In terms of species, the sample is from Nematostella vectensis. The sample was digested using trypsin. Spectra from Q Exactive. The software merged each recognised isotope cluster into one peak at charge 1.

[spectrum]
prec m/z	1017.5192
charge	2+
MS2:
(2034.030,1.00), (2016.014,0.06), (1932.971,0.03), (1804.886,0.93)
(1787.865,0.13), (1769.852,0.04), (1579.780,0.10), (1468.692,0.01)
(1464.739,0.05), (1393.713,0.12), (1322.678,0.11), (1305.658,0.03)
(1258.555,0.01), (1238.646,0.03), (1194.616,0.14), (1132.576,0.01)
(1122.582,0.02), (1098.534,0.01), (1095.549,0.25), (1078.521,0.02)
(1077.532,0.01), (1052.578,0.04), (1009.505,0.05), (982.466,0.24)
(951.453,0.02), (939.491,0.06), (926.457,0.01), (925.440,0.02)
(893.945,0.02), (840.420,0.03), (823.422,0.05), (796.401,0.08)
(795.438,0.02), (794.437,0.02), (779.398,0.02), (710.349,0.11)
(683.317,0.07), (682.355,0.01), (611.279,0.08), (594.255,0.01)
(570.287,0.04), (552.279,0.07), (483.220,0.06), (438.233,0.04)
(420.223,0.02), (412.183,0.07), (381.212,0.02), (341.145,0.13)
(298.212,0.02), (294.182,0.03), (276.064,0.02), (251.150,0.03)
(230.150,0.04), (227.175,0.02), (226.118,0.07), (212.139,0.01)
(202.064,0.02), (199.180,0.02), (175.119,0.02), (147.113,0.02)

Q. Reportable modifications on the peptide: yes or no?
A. No reportable modification.

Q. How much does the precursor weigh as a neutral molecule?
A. It comes to 2033.024 Da, via (m/z − 1.00728) × 2.

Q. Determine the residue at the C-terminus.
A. Lysine, written K.

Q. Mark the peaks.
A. 147.113 y1; 294.182 y2; 381.212 y3; 438.233 y4; 552.279 y5; 683.317 y6; 796.401 y7; 925.440 y8; 982.466 y9; 1095.549 y10; 1194.616 y11; 1322.678 y12; 1393.713 y13; 1464.739 y14; 1579.780 y15; 1804.886 y17; 1932.971 y18; 230.150 b2; 570.287 b5; 840.420 b8; 939.491 b9; 1052.578 b10; 1238.646 b12; 420.223 y4-H2O; 483.220 y9-NH3++; 1077.532 y10-H2O; 1078.521 y10-NH3; 1305.658 y12-NH3; 1787.865 y17-NH3; 893.945 y17-H2O++; 212.139 b2-H2O; 2034.030 precursor; 226.118 int. PQ; 341.145 int. PQD; 412.183 int. PQDA; 611.279 int. PQDAAQ

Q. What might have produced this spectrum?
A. TKPQDAAQVLGELMNGSFK
Certainty: high, 99%